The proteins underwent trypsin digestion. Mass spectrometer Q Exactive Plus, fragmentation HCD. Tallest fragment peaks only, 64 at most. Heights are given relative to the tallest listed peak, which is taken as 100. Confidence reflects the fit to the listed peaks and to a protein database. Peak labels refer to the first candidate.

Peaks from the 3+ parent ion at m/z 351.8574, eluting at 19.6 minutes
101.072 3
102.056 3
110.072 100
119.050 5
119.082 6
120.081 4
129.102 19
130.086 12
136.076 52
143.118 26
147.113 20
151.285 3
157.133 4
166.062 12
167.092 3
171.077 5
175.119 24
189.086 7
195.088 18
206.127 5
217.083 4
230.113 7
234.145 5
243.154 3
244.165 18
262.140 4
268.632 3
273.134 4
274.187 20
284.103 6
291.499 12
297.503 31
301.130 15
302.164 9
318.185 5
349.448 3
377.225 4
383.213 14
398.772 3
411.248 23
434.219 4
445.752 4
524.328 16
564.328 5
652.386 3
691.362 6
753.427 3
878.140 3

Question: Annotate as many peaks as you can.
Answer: 110.072: imm. H, 136.076: imm. Y, 297.503: y(7)+++, 175.119: y(1), 411.248: y(3), 274.187: y(2), 524.328: y(4), 301.130: b(2), 230.113: internal TQ, 318.185: y(5)-NH3++, 206.127: y(3)++, 445.752: y(7)++, 273.134: a(2), 377.225: y(6)++, 652.386: y(5), 753.427: y(6), 101.072: imm. Q

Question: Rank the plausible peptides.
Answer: YHTQIHVR (confidence 0.99)